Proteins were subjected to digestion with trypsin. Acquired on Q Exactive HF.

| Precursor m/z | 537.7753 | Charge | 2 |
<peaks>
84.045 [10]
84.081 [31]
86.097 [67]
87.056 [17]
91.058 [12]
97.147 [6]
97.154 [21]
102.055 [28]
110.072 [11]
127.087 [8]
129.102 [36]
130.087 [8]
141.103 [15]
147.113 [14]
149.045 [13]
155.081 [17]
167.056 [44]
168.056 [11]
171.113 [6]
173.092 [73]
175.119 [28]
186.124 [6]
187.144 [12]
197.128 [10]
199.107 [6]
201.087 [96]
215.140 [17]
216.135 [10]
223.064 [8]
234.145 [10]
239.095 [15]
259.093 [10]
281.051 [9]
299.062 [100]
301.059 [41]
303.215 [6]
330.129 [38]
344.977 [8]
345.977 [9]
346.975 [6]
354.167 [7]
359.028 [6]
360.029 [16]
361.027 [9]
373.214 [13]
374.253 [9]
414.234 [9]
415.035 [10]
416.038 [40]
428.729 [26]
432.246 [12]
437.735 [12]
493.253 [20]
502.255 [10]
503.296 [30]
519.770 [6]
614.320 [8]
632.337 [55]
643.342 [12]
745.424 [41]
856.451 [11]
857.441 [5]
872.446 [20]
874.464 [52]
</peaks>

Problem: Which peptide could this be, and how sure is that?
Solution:
1. AEELEEAKR [0.99]

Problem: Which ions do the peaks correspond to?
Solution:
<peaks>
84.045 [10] Imm-E-H2O
84.081 [31] Imm-K-NH3
86.097 [67] Imm-L/I
87.056 [17] ?
91.058 [12] ?
97.147 [6] ?
97.154 [21] ?
102.055 [28] Imm-E
110.072 [11] ?
127.087 [8] ?
129.102 [36] ?
130.087 [8] ?
141.103 [15] ?
147.113 [14] ?
149.045 [13] ?
155.081 [17] ?
167.056 [44] ?
168.056 [11] ?
171.113 [6] ?
173.092 [73] a2
175.119 [28] y1
186.124 [6] ?
187.144 [12] ?
197.128 [10] ?
199.107 [6] ?
201.087 [96] b2
215.140 [17] ?
216.135 [10] ?
223.064 [8] ?
234.145 [10] ?
239.095 [15] ?
259.093 [10] internal EE
281.051 [9] ?
299.062 [100] ?
301.059 [41] ?
303.215 [6] y2
330.129 [38] b3
344.977 [8] ?
345.977 [9] ?
346.975 [6] ?
354.167 [7] ?
359.028 [6] ?
360.029 [16] ?
361.027 [9] ?
373.214 [13] y6 2+
374.253 [9] y3
414.234 [9] ?
415.035 [10] ?
416.038 [40] ?
428.729 [26] y7-H2O 2+
432.246 [12] ?
437.735 [12] y7 2+
493.253 [20] y8-H2O 2+
502.255 [10] y8 2+
503.296 [30] y4
519.770 [6] ?
614.320 [8] y5-H2O
632.337 [55] y5
643.342 [12] ?
745.424 [41] y6
856.451 [11] y7-H2O
857.441 [5] y7-NH3
872.446 [20] ?
874.464 [52] y7
</peaks>